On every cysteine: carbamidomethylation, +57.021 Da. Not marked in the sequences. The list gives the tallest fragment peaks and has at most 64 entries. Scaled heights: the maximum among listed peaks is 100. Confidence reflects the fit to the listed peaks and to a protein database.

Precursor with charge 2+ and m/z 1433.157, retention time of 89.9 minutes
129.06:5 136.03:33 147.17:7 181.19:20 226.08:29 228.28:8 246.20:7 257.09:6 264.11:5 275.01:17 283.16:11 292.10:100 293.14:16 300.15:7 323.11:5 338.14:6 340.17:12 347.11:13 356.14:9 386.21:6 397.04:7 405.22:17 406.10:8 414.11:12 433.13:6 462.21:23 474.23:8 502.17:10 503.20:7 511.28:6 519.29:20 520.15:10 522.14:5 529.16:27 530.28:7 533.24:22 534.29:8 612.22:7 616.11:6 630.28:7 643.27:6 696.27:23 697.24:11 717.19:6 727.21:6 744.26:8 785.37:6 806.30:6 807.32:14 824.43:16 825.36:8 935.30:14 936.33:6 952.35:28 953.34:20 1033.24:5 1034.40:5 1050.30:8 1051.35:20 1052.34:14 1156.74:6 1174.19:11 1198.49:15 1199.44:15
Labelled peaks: y1 +K = 147.17, y2 +V = 246.20, y3 +T = 347.11, y4 +D = 462.21, y5 +A = 533.24, y6 +Y = 696.27, y7 +Q = 824.43, y8 +Q = 952.35, y9 +V = 1051.35, y10 +F = 1198.49, y21 2+ = 1174.19, b2 +YQ = 292.10, b3 +I = 405.22, b4 +N = 519.29, b5 +P = 616.11, b6 +Q = 744.26, y1-H2O = 129.06, y7-H2O = 806.30, y8-NH3 = 935.30, b2-NH3 = 275.01, b4-NH3 = 502.17, b6-NH3 = 727.21, a2 = 264.11, y5 iso1 = 534.29, y6 iso1 = 697.24, y7 iso1 = 825.36, y8-NH3 iso1 = 936.33, y8 iso1 = 953.34, y9 iso1 = 1052.34
Interpretation: YQINPQGMDTSSMDVFVQQYADTVK
Conf.: high, 99%
Chemical formula: C124H189N31O43S2 | Share of listed intensity explained: 57% | Bond coverage: 15 of 24 | Residues whose order the peaks leave open: Y1-Q2, G7-V15

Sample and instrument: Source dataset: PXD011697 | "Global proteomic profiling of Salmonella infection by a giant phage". Derived from Salmonella phage SPN3US. Conditions of this sample: material: cells; medium: M9CA medium with glucose. Cleavage enzyme: trypsin. Instrument for these spectra: Orbitrap Fusion Lumos. Fragment masses are of low resolution, good to about 0.5 m/z.